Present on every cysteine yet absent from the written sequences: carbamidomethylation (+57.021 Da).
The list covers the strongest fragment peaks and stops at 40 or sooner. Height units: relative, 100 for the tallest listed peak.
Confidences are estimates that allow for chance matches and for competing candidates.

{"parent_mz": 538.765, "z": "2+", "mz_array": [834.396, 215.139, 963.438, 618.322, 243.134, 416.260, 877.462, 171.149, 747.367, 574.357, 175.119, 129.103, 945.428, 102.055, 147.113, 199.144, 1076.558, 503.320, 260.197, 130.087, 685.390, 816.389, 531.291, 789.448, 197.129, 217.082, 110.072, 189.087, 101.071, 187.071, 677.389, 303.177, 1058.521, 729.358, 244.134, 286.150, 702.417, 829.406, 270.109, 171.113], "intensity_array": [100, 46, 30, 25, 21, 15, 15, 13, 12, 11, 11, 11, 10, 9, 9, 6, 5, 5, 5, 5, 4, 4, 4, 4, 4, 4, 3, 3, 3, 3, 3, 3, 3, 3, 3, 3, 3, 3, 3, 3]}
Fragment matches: y1 (175.119) | y2 (303.177) | y3 (416.260) | y4 (531.291) | y5 (618.322) | y6 (747.367) | y7 (834.396) | y8 (963.438) | b2 (243.134) | y2-NH3 (286.150) | y6-H2O (729.358) | y7-H2O (816.389) | y8-H2O (945.428) | a2 (215.139) | internal ES-CO (189.087) | internal ES (217.082) | Q immonium (101.071) | E immonium (102.055)
Possible identities:
  IESESDLQR | high
Mods: none | Elemental formula: C43H73N13O19 | Calculated mass: 1075.5146 Da | Bond coverage: 8 of 8 | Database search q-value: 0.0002 | Protein: Uncharacterized protein (Tb06.4M18.340, Q584U7) | Residues: 283-291 | Protein's organism: Trypanosoma brucei | Precursor neutral mass: 1075.515 Da

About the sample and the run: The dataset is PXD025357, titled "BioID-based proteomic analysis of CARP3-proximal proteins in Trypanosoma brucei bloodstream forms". The sample was obtained from Trypanosoma brucei. Recorded for this sample: material: cells; time: bloodstream form. Protease used: trypsin. Measurements were performed with Q Exactive as the instrument. Charge deconvolution was applied to those fragments whose charge was readable.